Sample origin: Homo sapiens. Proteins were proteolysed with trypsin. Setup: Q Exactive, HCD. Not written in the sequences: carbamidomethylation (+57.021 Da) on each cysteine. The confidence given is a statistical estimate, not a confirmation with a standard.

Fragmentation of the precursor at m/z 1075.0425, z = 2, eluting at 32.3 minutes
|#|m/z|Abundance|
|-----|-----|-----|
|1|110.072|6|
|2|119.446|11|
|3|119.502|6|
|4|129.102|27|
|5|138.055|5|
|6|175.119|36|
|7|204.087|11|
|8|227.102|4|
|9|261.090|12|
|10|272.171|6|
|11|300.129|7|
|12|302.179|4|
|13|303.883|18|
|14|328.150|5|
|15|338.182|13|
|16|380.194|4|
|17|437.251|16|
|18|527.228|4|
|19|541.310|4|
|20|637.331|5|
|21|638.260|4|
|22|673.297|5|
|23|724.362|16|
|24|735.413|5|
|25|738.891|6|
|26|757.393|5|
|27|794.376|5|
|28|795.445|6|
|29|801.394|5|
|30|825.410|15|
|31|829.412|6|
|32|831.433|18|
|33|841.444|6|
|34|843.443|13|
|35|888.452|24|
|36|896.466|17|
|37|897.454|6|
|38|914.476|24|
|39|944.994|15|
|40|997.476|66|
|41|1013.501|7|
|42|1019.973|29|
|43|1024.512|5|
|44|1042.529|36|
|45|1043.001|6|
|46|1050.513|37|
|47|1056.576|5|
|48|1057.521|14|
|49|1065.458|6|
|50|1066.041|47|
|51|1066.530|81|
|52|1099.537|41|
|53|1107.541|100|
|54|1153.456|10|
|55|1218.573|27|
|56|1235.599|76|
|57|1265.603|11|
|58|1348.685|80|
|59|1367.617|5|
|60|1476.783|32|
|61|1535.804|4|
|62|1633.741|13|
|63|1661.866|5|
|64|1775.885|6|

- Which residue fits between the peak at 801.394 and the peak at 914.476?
  The observed gap, 113.082, agrees with the residue mass of leucine or isoleucine (L/I), 113.084.

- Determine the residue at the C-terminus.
  Arginine, symbol R.

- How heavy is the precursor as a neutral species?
  The value is 2148.070 Da, the product of (m/z − 1.00728) and 2.

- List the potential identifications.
  EMLNGQKLQGPQTSAEVYR (firm)

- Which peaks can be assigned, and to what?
  y1 = 175.12; b2 = 261.09; int. NGQ = 300.13; y2 = 338.18; y3 = 437.25; b5-H2O = 527.23; y5 = 637.33; b6 = 673.30; y6 = 724.36; y13 2+ = 738.89; b7 = 801.39; y7 = 825.41; y15 2+ = 831.43; y16 2+ = 888.45; b8-H2O = 896.47; b8-NH3 = 897.45; b8 = 914.48; y17 2+ = 944.99; b9 = 1042.53; y9 = 1050.51; prec-H2O 2+ = 1066.04; prec-NH3 2+ = 1066.53; y10 = 1107.54; y11-NH3 = 1218.57; y11 = 1235.60; y12 = 1348.69; y13 = 1476.78; y15 = 1661.87; y16 = 1775.89

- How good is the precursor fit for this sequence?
  Expected m/z 1075.0390; deviation +3.3 ppm.